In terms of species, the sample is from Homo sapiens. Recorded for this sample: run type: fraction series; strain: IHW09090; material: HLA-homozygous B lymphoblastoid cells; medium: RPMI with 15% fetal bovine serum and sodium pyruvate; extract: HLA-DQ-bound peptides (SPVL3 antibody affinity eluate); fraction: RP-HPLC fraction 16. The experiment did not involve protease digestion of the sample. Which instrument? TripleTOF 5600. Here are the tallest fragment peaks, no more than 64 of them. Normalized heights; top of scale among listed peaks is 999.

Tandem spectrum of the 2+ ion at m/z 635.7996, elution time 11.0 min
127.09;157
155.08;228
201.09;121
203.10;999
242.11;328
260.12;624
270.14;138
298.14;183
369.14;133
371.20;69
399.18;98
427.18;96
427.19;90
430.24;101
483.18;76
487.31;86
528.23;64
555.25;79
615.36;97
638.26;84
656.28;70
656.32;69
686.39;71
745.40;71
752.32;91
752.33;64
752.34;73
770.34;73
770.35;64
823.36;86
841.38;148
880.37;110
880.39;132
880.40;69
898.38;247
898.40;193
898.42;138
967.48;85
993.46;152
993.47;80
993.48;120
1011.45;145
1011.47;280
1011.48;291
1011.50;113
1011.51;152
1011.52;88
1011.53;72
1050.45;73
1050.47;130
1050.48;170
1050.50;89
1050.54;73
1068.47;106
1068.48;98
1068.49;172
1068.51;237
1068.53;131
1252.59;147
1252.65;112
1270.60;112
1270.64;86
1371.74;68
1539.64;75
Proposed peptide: TPAEEGAGGAGLGPS [0.99]
PTMs: none | Elemental formula: C52H83N15O22 | Calculated monoisotopic mass: 1269.5837 Da | Mass error: +0.7 ppm | Share of listed intensity explained: 52% | Bonds covered: 9 of 14 | Species: Homo sapiens
Fragment ions: 203.10 y2 | 260.12 y3 | 430.24 y5 | 270.14 b3 | 399.18 b4 | 528.23 b5 | 656.28 b7 | 770.34 b9 | 841.38 b10 | 898.38 b11 | 1011.48 b12 | 1068.49 b13 | 242.11 y3-H2O | 752.32 b9-H2O | 823.36 b10-H2O | 880.37 b11-H2O | 993.47 b12-H2O | 1050.48 b13-H2O | 127.09 internal GP-CO | 155.08 internal GP | 201.09 internal AE | 298.14 internal PAE | 427.18 internal PAEE